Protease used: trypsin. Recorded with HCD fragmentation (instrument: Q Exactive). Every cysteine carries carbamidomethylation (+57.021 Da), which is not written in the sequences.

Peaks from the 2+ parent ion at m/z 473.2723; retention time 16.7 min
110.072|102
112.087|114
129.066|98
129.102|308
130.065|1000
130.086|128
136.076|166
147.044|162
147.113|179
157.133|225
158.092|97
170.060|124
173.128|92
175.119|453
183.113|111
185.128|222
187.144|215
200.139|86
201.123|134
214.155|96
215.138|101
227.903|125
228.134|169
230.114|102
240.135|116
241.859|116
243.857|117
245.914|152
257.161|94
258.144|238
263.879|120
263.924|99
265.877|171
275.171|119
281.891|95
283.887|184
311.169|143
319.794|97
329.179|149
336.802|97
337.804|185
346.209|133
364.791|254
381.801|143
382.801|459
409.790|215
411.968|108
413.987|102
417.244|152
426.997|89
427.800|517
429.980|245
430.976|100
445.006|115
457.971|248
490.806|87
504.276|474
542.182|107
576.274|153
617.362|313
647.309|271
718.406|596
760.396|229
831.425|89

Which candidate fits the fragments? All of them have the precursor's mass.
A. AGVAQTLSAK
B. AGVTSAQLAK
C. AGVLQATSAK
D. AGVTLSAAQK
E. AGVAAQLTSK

Answer: D (AGVTLSAAQK). Ion matches (b and y): 4 for A, 6 for B, 4 for C, 10 for D and 4 for E.

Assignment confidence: confident
Explained peaks: y7 718.406 | y5 504.276 | y6 617.362 | y1-H2O 129.102 | y2-NH3 258.144 | y1 147.113 | b3 228.134 | y4 417.244 | b4 329.179 | b4-H2O 311.169 | y3 346.209 | y1-NH3 130.086 | y2 275.171 | int. SAA 230.114 | b2 129.066 | y2-H2O 257.161 | a3 200.139